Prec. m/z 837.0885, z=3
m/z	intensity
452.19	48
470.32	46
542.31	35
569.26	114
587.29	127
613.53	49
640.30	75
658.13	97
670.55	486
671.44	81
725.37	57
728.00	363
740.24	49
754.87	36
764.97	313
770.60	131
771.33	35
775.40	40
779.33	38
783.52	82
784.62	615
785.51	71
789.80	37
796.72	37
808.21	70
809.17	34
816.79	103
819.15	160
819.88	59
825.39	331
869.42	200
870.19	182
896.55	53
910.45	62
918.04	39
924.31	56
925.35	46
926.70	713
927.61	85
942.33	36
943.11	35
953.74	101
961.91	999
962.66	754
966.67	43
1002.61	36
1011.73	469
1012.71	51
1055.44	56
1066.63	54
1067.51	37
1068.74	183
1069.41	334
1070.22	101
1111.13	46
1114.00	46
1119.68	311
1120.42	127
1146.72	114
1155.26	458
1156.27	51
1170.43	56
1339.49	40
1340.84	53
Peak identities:
ion	m/z
y4	542.31
b6-H2O	569.26
b6	587.29
b7-H2O	640.30
b7	658.13
y13²⁺ or y6	670.55
y14²⁺	728.00
y23³⁺	770.60
y7	783.52
y15²⁺	784.62
y17²⁺	869.42
y8	896.55
y18²⁺	926.70
b10	942.33
y19²⁺	961.91
y20²⁺	1011.73
b11	1055.44
y10	1066.63
y10 13C	1067.51
y21²⁺	1069.41
y22²⁺	1119.68
y23²⁺	1155.26
b12	1170.43
Peptide: AEATDVANAVLDGTDGILLGAETHR 0.99
Precursor error: -0.8 ppm
Explained intensity: 60%
Bond coverage: 14 of 24
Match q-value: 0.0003
From protein: Pyruvate kinase (Os11g0216000, A0A8J8XAK3)
Protein positions: 327-351
Species: Oryza sativa
Precursor neutral mass: 2508.244 Da
Stretches of unproven order: A1-E2, A9-V10, G13-D15, G16-I17, L19-A21, E22-R25

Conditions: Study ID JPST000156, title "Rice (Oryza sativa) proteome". Material from Oryza sativa was analysed. Experimental condition: material: undifferentiated cultured cells; extract: tryptic digest. enzyme=trypsin. Acquisition was done on LTQ Orbitrap. Fragment m/z values are accurate only to about 0.5.